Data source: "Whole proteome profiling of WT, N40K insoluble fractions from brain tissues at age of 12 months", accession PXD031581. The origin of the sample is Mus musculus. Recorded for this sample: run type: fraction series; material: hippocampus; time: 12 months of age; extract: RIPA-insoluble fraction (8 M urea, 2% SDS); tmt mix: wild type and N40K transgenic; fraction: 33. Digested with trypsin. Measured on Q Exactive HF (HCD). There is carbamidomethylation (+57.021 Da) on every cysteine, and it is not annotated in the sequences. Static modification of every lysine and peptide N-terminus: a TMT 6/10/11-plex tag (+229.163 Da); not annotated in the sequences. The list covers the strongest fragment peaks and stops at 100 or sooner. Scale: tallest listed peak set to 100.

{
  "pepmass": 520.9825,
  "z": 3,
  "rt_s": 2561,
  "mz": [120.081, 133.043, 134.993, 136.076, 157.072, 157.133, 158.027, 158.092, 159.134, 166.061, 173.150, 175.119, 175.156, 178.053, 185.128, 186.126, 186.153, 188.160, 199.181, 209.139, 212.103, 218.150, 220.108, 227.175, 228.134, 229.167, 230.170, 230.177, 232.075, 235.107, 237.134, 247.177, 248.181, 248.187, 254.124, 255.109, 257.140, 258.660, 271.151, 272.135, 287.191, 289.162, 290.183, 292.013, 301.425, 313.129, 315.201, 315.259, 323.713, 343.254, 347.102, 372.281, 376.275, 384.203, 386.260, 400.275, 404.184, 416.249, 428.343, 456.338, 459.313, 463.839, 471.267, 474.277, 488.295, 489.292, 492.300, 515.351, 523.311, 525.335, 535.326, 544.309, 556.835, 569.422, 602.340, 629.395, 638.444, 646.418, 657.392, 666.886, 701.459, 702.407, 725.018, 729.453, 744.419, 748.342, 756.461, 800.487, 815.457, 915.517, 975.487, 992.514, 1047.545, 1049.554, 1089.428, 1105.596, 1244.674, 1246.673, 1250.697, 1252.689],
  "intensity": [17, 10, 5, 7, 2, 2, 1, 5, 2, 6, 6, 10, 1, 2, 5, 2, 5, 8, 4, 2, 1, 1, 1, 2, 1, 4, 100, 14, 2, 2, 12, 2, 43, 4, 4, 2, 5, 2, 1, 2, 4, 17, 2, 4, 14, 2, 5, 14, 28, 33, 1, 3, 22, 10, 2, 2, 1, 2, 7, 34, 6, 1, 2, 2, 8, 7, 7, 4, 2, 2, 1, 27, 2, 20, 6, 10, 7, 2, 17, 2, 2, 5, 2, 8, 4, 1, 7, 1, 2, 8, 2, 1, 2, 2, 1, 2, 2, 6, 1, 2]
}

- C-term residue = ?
  Lysine, K.

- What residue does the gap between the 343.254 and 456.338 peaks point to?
  gap=113.084; residue=leucine or isoleucine (L/I); residue mass=113.084

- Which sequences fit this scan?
  LILCADNRK
Probability: 0.99
Could also be: none close

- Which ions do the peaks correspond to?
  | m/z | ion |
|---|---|
| 230.170 | tag ion |
| 456.338 | b2 |
| 343.254 | b1 |
| 323.713 | y3++ |
| 376.275 | y1 |
| 569.422 | b3 |
| 315.259 | a1 |
| 629.395 | y3-NH3 |
| 133.043 | imm. C(cam) |
| 915.517 | b6 |
| 729.453 | b4 |
| 428.343 | a2 |
| 315.201 | y3-NH3++ |
| 744.419 | y4-NH3 |
| 515.351 | y2-NH3 |
| 815.457 | y5-NH3 |
| 1105.596 | y7 |
| 646.418 | y3 |
| 975.487 | y6-NH3 |
| 701.459 | a4 |
| 800.487 | b5 |
| 347.102 | internal CAD |
| 992.514 | y6 |

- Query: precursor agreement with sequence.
  The mass error is +2.1 ppm, as the calculated m/z is 520.9814.

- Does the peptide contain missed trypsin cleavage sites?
  1: after R8.

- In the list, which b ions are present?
  b1, b2, b3, b4, b5 and b6.